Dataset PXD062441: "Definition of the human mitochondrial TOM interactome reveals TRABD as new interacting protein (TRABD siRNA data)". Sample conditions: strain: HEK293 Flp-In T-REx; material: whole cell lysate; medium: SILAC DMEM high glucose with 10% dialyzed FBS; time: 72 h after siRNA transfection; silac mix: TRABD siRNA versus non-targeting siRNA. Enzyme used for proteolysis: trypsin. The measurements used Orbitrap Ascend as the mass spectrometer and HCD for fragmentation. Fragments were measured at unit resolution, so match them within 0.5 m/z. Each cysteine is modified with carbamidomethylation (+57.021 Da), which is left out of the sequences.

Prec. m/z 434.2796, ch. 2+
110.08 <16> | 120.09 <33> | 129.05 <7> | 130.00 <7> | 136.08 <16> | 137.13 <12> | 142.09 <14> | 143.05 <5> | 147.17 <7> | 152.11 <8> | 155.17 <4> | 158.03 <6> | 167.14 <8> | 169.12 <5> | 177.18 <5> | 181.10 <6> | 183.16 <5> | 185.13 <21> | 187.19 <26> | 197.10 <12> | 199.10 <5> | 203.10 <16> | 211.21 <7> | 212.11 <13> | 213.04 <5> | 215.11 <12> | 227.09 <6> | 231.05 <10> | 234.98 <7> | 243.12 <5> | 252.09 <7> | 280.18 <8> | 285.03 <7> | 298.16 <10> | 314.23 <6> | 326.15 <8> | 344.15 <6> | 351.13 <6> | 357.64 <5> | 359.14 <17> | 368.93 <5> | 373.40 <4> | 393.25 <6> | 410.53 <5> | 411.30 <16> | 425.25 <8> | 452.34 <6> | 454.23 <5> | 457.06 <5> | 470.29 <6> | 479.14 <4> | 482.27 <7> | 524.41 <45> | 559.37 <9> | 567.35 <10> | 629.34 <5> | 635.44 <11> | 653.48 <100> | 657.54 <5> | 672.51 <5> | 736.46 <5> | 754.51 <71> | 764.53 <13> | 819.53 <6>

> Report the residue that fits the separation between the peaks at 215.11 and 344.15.
The gap amounts to 129.04; the matching residue is glutamate (E) at residue mass 129.04.

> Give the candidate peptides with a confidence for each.
LTELLLR(+10.01)
Est. probability: 0.99

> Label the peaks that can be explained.
- 167.14: y1-H2O
- 185.13: y1
- 187.19: a2
- 197.10: b2-H2O
- 215.11: b2
- 280.18: y2-H2O
- 298.16: y2
- 326.15: b3-H2O
- 344.15: b3
- 393.25: y3-H2O
- 411.30: y3
- 425.25: p-H2O 2+
- 524.41: y4
- 635.44: y5-H2O
- 653.48: y5
- 736.46: y6-H2O
- 754.51: y6

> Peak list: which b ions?
b2 and b3.

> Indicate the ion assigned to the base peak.
m/z 653.48 is due to y5, that is, the last 5 residues (ELLLR), charge 1+.

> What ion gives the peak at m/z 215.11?
m/z 215.11, ion b2, the first 2 residues (LT), charge 1+.